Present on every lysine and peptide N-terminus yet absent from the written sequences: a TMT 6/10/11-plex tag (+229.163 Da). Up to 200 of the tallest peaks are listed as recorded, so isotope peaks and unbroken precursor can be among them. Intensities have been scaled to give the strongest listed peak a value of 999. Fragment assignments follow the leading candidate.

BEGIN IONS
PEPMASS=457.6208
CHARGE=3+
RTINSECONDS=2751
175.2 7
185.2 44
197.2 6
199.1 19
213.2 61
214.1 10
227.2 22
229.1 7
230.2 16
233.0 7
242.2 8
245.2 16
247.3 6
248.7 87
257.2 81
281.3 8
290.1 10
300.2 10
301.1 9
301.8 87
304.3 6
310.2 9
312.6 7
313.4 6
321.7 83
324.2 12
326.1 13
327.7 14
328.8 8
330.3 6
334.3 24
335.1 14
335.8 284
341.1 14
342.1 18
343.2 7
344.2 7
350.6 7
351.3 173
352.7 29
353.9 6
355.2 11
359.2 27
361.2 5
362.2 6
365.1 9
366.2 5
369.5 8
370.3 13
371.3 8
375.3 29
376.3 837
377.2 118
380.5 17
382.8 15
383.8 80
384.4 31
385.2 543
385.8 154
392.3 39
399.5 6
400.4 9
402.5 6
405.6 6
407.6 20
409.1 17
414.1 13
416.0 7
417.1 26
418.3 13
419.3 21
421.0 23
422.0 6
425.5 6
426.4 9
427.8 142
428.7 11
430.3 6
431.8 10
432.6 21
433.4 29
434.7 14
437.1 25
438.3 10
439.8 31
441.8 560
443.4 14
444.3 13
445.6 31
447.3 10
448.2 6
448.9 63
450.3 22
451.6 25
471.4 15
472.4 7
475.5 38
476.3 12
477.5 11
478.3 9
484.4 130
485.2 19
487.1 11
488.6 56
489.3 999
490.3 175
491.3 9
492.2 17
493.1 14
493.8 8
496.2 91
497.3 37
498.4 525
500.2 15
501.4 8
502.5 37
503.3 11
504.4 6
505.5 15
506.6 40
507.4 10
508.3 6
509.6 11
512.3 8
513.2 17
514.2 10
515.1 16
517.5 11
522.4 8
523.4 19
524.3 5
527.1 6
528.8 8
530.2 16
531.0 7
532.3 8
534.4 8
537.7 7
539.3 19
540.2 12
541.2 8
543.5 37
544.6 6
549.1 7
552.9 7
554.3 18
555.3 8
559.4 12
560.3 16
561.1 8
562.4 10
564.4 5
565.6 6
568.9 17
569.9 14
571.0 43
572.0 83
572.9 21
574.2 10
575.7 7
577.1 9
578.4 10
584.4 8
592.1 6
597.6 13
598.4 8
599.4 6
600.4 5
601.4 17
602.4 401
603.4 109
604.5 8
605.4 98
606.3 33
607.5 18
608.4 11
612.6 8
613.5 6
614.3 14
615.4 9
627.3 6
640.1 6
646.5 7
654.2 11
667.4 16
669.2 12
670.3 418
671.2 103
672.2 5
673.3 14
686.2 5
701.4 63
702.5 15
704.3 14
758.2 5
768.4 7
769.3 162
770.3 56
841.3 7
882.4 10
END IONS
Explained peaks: 376.3 (y1 +K), 489.3 (y2 +L), 385.2 (b4++), 441.8 (b5++ +N), 498.4 (b6++ +L), 359.2 (y1-NH3), 377.2 (y1 13C), 490.3 (y2 13C)
Proposed peptide: YIYVNLK, 98%
Modified residues: only the fixed ones
Elemental formula: C61[13C]8H109N11[15N]2O15
Theoretical neutral mass: 1369.8375 Da
Explained intensity: 42%
Backbone bonds with an ion: 3 of 6
Protein: Transmembrane 9 superfamily member 1 (TM9SF1, O15321)
Residues: 598-604
Organism: Homo sapiens

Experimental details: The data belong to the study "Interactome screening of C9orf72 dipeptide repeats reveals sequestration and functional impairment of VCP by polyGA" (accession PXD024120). Organism of origin: Homo sapiens. Recorded for this sample: strain: HEK293T; material: cells; extract: streptavidin pull-down of biotinylated proteins; mixed conditions: BioID2 alone, BioID2-polyGP, -polyGA, -polyPA, -polyGR, -polyPR, pools. enzyme=trypsin. How were the spectra acquired? On Orbitrap Fusion Lumos, using CID. Low-resolution MS/MS; allow 0.5 m/z on fragment masses.